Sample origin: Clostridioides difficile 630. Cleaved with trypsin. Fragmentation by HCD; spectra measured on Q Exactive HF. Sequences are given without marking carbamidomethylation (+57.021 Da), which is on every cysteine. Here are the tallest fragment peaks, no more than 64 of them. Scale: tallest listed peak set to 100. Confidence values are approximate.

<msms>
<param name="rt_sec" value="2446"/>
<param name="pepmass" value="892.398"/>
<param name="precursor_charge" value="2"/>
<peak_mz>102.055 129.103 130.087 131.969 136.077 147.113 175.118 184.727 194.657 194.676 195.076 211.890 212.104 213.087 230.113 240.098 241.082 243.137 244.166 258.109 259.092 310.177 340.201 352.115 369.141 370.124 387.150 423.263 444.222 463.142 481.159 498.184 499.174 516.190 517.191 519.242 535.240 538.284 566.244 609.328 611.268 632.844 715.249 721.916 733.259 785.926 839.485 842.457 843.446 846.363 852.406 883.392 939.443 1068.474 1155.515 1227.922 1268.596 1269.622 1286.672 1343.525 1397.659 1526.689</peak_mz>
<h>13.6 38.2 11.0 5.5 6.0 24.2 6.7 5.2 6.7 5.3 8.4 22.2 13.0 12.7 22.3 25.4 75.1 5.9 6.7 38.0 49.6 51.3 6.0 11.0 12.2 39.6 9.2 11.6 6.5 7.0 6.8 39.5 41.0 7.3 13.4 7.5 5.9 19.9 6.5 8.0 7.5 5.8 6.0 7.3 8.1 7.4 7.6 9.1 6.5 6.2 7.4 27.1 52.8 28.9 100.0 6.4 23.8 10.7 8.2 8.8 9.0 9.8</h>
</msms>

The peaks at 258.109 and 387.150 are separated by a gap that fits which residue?
Spacing 129.041 -> glutamate (E), residue mass 129.043.

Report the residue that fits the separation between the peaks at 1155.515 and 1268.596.
The gap comes to 113.081. The residue that fits is leucine or isoleucine (L/I), residue mass 113.084.

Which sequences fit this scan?
QEEELSESENADIYK - very strong, 99%

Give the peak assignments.
102.055: immonium E
129.103: y1-H2O
130.087: y1-NH3
136.077: immonium Y
147.113: y1
230.113: a2
240.098: b2-H2O
241.082: b2-NH3
258.109: b2
259.092: int(EE)
310.177: y2
369.141: b3-H2O
370.124: b3-NH3
387.150: b3
423.263: y3
498.184: b4-H2O
499.174: b4-NH3
516.190: b4
538.284: y4
609.328: y5
611.268: b5-H2O
852.406: y7
883.392: precursor-H2O^2
939.443: y8
1068.474: y9
1155.515: y10
1268.596: y11
1343.525: b12-H2O
1397.659: y12
1526.689: y13